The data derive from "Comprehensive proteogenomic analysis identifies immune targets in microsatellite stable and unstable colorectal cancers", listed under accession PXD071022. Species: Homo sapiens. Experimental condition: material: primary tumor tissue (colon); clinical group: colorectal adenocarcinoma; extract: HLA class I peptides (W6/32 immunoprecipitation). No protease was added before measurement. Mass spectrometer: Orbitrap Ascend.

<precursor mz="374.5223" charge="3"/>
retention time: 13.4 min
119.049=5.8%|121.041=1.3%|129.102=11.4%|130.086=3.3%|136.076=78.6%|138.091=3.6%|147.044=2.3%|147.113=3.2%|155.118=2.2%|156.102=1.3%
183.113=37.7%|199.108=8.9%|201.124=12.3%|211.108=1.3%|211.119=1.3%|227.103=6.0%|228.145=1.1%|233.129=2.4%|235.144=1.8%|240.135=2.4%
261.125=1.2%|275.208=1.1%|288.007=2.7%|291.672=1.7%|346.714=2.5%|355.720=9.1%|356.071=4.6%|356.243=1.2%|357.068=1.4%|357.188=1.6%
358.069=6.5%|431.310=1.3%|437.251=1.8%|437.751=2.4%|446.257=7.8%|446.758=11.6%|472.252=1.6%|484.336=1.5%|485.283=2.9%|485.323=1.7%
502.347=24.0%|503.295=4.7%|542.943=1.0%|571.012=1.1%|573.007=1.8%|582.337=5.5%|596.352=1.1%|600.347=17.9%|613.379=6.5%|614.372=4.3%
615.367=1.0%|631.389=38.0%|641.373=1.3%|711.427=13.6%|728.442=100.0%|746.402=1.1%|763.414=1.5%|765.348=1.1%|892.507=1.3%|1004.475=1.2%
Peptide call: VEKETQEKM
Chance of being right: 0.60
Precursor neutral mass: 1120.545 Da
Ion assignments:
201.12: a2
211.11: b2-H2O
261.13: y2-NH3
765.35: y6
1004.48: y8-H2O
Apparently also in the isolation window: EVYPEARKK, 3+, precursor 373.88. Ions: y1 147.11, y2 275.21, y3 431.31, y4 502.35, y5 631.39, y6 728.44